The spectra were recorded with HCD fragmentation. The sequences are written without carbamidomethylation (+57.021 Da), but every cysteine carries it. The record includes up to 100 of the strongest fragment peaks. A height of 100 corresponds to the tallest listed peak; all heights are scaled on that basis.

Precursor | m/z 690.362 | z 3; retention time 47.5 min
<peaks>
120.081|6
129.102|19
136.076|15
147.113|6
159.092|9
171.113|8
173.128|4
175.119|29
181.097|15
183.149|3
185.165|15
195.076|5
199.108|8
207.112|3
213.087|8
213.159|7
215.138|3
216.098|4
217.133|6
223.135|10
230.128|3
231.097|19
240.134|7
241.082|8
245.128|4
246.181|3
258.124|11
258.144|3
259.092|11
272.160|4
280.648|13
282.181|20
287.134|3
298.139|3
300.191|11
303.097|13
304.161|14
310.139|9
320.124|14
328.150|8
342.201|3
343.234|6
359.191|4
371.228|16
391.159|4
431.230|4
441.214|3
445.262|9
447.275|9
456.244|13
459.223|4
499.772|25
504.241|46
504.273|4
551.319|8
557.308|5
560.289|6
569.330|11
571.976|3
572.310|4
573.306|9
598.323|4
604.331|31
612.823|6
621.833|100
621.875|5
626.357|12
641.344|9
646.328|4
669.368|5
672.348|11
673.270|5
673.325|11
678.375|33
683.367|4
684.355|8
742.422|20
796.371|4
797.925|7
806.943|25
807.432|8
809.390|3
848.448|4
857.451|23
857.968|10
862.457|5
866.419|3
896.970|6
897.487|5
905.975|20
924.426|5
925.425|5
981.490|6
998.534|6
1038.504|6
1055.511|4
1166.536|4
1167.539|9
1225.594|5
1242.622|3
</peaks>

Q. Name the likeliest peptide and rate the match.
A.
* EEPTEKLPFPIIDDRNR (99%)

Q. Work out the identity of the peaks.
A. 120.081 immonium F | 171.113 PT-CO internal | 175.119 y1 | 181.097 PT-H2O internal | 199.108 PT internal | 217.133 PF-CO internal | 223.135 y3²⁺ | 231.097 a2 | 240.134 EK-H2O internal | 241.082 b2-H2O | 245.128 PF internal | 258.144 EK internal | 259.092 b2 | 280.648 y4²⁺ | 328.150 a3 | 342.201 IID internal | 359.191 TEK internal | 371.228 EKL internal | 445.262 y3 | 456.244 PTEK internal | 499.772 y8²⁺ | 560.289 y4 | 569.330 PTEKL internal | 573.306 y9²⁺ | 604.331 y15³⁺ | 612.823 y10-H2O²⁺ | 621.833 y10²⁺ | 641.344 b11²⁺ | 669.368 y11-H2O²⁺ | 678.375 y11²⁺ | 684.355 prec-H2O³⁺ | 742.422 y12²⁺ | 806.943 y13²⁺ | 897.487 y15-NH3²⁺ | 998.534 y8